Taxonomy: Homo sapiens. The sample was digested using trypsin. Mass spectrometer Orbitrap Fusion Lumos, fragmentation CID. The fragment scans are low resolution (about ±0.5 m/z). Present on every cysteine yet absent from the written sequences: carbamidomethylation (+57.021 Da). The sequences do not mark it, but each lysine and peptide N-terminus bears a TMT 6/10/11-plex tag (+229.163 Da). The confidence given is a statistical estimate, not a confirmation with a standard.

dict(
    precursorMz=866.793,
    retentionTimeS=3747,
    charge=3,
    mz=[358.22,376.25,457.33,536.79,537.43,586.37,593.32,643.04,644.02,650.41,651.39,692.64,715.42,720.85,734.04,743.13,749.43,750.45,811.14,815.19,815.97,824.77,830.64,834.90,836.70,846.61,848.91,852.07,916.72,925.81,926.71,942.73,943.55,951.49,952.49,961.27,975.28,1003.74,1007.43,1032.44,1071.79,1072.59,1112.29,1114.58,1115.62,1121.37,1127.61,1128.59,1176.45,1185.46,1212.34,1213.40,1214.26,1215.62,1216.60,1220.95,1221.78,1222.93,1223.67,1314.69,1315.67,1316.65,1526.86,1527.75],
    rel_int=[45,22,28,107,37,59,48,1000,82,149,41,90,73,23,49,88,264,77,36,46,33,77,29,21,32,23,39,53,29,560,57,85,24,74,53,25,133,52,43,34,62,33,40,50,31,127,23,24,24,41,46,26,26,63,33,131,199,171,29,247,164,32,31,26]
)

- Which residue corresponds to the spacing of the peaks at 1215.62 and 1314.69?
  The difference is 99.07, which corresponds to valine (V), residue mass 99.07.

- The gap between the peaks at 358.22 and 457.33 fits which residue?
  Spacing 99.11 -> valine (V), residue mass 99.07.

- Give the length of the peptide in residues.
  Number of residues: 17.

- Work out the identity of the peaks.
  643.04 b7²⁺
925.81 b12²⁺
749.43 y5
1314.69 y10
1315.67 y10 iso1
650.41 y4
975.28 b13²⁺
1121.37 y16²⁺
536.79 b5²⁺
692.64 b8²⁺
743.13 b9²⁺
942.73 y13²⁺
750.45 y5 iso1
951.49 y7
1215.62 y9
1071.79 y15²⁺
586.37 b3
952.49 y7 iso1
1003.74 b14²⁺
1114.58 y8
593.32 y3
358.22 b1
651.39 y4 iso1
1216.60 y9 iso1
1115.62 y8 iso1
1526.86 y12
457.33 b2
1527.75 y12 iso1
376.25 y1

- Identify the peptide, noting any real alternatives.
  QVEEKPDVTYSDVGGCK - 99%

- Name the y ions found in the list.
  y1, y3, y4, y5, y7, y8, y9, y10, y12, y13, y15 and y16.

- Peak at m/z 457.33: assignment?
  At m/z 457.33 the ion is b2, which denotes the first 2 residues (QV), charge 1+.

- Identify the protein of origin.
  26S proteasome regulatory subunit 7 (PSMC2, P35998), residues 165 to 181.

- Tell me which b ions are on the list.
  b1, b2, b3, b5, b7, b8, b9, b12, b13 and b14.